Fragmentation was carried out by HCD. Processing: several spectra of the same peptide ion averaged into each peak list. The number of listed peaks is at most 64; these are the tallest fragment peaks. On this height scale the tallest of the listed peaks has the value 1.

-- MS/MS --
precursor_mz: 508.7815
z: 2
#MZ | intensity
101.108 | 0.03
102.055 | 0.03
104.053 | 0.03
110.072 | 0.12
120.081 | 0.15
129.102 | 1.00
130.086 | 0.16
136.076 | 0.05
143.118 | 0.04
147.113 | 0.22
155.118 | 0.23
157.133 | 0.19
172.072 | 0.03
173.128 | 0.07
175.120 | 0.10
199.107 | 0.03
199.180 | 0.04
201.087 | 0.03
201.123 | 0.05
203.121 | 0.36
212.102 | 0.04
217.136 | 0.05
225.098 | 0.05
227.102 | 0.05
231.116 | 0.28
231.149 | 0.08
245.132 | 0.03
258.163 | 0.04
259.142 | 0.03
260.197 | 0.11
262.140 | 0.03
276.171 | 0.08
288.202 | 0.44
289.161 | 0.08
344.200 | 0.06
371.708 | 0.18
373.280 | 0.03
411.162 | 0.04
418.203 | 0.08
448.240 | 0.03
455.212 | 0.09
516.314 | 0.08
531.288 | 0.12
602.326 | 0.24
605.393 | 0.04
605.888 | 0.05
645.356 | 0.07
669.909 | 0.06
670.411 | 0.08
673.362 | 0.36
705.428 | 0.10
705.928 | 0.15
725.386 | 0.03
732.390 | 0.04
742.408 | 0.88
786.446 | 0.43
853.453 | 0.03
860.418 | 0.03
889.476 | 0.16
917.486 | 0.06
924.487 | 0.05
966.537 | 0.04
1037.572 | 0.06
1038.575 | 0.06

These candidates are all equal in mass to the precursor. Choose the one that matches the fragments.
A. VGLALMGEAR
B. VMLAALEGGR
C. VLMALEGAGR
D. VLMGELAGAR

(B)

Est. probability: 99%
Annotated peaks:
y8 786.45
a2 203.12
y7 673.36
b2 231.12
y6 602.33
y5 531.29
y1 175.12
y4 418.20
y3 289.16
y9 917.49
b3 344.20
imm. M 104.05
imm. E 102.06